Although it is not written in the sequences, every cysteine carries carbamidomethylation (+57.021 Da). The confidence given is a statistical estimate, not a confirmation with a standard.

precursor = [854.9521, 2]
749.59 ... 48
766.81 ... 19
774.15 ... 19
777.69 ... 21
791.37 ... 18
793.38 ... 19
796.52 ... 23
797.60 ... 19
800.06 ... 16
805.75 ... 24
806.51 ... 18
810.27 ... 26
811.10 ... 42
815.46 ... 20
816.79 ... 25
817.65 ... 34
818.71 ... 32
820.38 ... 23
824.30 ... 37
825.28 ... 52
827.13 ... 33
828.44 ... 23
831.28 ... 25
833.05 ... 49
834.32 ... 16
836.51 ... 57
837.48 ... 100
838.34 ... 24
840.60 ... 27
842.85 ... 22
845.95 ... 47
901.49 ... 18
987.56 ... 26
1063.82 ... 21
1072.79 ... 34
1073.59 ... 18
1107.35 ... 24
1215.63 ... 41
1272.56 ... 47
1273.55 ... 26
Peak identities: 749.59 -> y15++; 836.51 -> b10; 845.95 -> precursor-H2O++; 1215.63 -> y12; 1272.56 -> y13; 1273.55 -> y13 iso1
Best hit: GPGPKGPSGTVSEAQLAR (90%)
Modifications: none
Bonds covered: 4 of 17
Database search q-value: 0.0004
Protein match: Myoferlin (Myof, Q69ZN7)
Organism: Mus musculus
Observed mass: 1707.890 Da
Residues the ladder does not order: G1-G3, P4-K5, P7-T10, V11-R18

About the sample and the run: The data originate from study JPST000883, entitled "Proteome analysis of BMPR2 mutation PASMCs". Sample: Mus musculus. The sample: material: pulmonary artery smooth muscle cells; genotype: BMPR2 mutant, PERK conditional knockout; treatment: hypoxia. The peptides result from digestion with trypsin. Acquisition was done on Orbitrap Fusion ETD. Fragment m/z values are accurate only to about 0.5.